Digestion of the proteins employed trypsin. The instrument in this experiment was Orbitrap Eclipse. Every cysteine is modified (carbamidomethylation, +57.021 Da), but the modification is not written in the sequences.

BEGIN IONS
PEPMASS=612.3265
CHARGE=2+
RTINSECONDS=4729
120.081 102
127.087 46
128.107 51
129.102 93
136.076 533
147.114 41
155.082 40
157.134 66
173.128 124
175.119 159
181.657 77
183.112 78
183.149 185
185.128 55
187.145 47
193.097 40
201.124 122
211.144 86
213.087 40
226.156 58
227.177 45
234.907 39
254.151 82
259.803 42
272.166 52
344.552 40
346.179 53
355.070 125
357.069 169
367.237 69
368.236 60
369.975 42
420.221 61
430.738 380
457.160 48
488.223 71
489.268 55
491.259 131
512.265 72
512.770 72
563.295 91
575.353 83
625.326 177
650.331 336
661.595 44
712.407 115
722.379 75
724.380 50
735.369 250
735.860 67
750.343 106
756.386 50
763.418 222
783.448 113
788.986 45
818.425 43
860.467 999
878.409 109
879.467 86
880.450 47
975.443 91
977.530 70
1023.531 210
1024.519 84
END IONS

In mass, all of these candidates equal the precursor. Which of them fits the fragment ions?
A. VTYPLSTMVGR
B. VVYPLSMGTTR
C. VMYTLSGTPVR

Option A. Number of matched b and y ions: 9 for A, 1 for B and 1 for C.

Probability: 99%
Fragment assignments: 136.076 [imm Y]; 173.128 [a2]; 175.119 [y1]; 183.112 [b2-H2O]; 183.149 [internal PL-CO]; 201.124 [b2]; 211.144 [internal PL]; 346.179 [b3-H2O]; 430.738 [y8^2]; 512.265 [y9^2]; 512.770 [y9^2+i]; 563.295 [y5]; 650.331 [y6]; 763.418 [y7]; 860.467 [y8]; 1023.531 [y9]